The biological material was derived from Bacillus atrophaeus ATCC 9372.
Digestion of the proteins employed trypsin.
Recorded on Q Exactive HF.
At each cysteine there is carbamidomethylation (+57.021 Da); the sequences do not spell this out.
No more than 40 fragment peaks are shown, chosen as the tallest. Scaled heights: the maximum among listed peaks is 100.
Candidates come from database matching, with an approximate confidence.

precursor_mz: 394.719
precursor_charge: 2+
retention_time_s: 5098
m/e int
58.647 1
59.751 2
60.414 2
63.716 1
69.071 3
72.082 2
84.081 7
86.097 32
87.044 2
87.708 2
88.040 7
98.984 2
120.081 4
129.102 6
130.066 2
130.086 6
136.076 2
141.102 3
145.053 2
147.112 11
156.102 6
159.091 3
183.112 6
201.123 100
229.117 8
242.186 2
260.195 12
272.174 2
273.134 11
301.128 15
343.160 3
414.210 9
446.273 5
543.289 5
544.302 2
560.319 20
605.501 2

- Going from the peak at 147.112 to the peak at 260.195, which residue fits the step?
  The two peaks differ by 113.083; this matches leucine or isoleucine (L/I), residue mass 113.084.

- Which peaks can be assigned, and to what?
  84.081 is imm K-NH3, 86.097 is imm L/I, 129.102 is y1-H2O, 130.086 is y1-NH3, 147.112 is y1, 159.091 is imm W, 242.186 is y2-H2O, 260.195 is y2, 343.160 is b4, 446.273 is y3

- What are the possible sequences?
  EAAAWIK, 0.95

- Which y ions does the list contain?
  y1, y2 and y3.